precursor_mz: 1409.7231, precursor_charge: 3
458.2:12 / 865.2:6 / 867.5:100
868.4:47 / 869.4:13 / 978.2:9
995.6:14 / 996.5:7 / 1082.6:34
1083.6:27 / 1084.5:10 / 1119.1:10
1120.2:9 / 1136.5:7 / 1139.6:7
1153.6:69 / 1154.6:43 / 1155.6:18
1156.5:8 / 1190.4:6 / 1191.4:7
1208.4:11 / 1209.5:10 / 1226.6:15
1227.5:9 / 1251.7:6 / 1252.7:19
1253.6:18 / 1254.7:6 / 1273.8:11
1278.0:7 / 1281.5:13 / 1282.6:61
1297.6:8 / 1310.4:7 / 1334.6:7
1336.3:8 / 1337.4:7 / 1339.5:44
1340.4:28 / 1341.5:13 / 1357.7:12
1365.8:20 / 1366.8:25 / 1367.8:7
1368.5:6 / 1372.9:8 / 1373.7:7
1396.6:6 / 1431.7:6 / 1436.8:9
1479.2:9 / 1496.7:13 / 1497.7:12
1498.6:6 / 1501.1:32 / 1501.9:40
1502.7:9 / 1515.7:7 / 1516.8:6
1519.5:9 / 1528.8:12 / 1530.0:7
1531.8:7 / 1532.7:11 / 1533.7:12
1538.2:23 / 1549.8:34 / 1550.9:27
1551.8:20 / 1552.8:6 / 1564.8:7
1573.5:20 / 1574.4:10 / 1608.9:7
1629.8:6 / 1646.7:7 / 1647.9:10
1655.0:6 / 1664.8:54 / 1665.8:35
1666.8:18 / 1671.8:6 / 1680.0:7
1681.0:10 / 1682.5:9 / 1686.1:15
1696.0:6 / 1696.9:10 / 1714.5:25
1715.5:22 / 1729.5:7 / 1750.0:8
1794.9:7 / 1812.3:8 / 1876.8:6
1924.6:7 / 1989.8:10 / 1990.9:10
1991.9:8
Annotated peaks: y_4+ = 458.2, y_8+ = 867.5, y_9+ +Q = 995.6, y_10+ +S = 1082.6, y_11+ +A = 1153.6, y_12+ +V = 1252.7, y_13+ +L = 1365.8, y_14+ +M = 1496.7, y_24++ = 1282.6, y_25++ +D = 1339.5, y_28++ +PLL = 1501.1, y_32++ = 1686.1, y_33++ +G = 1714.5, y_34++ +A = 1750.0, b_11+ = 1139.6, b_12+ +S = 1226.6, b_14+ +PL = 1436.8, b_15+ +L = 1549.8, b_16+ +D = 1664.8, b_18+ +PD = 1876.8, b_27++ = 1431.7, b_29++ +LV = 1538.2, b_32++ +ASQ = 1681.0, b_33++ +P = 1729.5, b_15-H2O+ = 1531.8, b_15-NH3+ = 1532.7, b_16-H2O+ = 1646.7, b_16-NH3+ = 1647.9, b_28-H2O++ = 1479.2, b_29-H2O++ = 1528.8, b_32-H2O++ = 1671.8, y_30++ or b_30++ = 1573.5, y_8+ M+1 = 868.4, y_9+ M+1 = 996.5, y_10+ M+1 = 1083.6, y_11+ M+1 = 1154.6, b_12+ M+1 = 1227.5, y_12+ M+1 = 1253.6, y_14+ M+1 = 1497.7, b_15-NH3+ M+1 = 1533.7, b_15+ M+1 = 1550.9, b_16+ M+1 = 1665.8
Top candidate: YTLSYTAGPQGSPLLDPDIQITGNN[+0.9840]IMLVASQPALQGPER (confidence 0.30) / YTLSYTAGPQGSPLLDPDIQITGN[+0.9840]NIMLVASQPALQGPER (confidence 0.20) / YTLSYTAGPQGSPLLDPDIQ[+0.9840]ITGNNIMLVASQPALQGPER (confidence 0.10) / YTLSYTAGPQGSPLLDPDIQITGNNIMLVASQ[+0.9840]PALQGPER (confidence 0.10)
Measured neutral mass: 4226.147 Da

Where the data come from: The sample derives from Mus musculus. Sample details: material: aortic arch; genotype: Ldlr knockout; medium: high-fat diet; time: 15 weeks of treatment; treatment: control antisense oligonucleotide (ASO-CT). Proteins were proteolysed with trypsin. The peptide ions were fragmented by CID; the mass spectrometer was Orbitrap Fusion Lumos. Fragment tolerance: 0.5 m/z.